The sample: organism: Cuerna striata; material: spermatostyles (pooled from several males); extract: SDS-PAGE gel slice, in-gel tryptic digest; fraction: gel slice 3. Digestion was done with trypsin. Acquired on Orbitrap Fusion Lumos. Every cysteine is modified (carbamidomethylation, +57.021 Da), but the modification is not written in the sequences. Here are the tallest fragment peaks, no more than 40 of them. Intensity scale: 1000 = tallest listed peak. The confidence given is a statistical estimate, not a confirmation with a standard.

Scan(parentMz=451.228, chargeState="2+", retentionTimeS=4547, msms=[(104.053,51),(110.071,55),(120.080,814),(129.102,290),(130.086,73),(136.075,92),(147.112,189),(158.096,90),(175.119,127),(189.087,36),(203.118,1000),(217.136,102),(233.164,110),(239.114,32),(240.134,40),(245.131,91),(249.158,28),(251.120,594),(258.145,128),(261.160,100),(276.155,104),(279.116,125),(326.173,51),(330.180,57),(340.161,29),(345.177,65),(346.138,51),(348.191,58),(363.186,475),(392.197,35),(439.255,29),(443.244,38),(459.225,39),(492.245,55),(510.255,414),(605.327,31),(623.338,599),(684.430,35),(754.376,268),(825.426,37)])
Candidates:
#1 FMLFSEK (0.99)
Elemental formula: C43H64N8O11S | Matched intensity: 73% | Backbone bonds with an ion: 6 of 6 | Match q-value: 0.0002 | Precursor neutral mass: 900.441 Da
Peaks accounted for: F immonium at 120.080, y5 at 623.338, a2 at 251.120, y3 at 363.186, y4 at 510.255, y1-H2O at 129.102, y6 at 754.376, y1 at 147.112, y2-H2O at 258.145, b2 at 279.116, int. LF-CO at 233.164, y2 at 276.155, int. ML-CO at 217.136, int. LF at 261.160, int. ML at 245.131, y1-NH3 at 130.086, y3-H2O at 345.177, int. LFS at 348.191, int. LFS-H2O at 330.180, y4-H2O at 492.245, M immonium at 104.053, b3 at 392.197, y5-H2O at 605.327